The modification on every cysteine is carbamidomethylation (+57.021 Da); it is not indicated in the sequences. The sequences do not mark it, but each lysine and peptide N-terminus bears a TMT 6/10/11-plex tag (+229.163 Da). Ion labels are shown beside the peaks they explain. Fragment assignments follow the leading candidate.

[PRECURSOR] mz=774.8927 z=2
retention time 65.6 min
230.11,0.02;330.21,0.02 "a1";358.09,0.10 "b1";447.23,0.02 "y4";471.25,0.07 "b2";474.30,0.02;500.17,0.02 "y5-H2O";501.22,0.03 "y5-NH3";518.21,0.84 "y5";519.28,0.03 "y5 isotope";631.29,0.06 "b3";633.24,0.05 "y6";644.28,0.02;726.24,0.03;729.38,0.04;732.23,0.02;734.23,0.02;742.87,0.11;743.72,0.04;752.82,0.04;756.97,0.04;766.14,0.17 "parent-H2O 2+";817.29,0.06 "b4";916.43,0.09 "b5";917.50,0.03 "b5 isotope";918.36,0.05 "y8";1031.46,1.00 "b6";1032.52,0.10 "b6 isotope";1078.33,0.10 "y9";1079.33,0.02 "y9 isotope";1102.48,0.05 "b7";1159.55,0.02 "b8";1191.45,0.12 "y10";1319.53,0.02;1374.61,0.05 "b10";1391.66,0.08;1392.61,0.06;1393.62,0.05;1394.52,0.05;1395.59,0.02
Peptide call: QLCWVDAGTNR, 0.99
Chemical formula: C63[13C]4H106N19[15N]O20S; Precursor error: -0.6 ppm; Backbone bonds with an ion: 9 of 10; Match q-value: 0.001; Precursor neutral mass: 1547.771 Da; Peptide ends: one end was not made by the enzyme

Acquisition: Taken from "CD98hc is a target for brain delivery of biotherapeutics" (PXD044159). The biological material was derived from Homo sapiens. The digesting enzyme was trypsin. MS/MS on Orbitrap Fusion, fragmentation by CID. Low-resolution MS/MS; allow 0.5 m/z on fragment masses.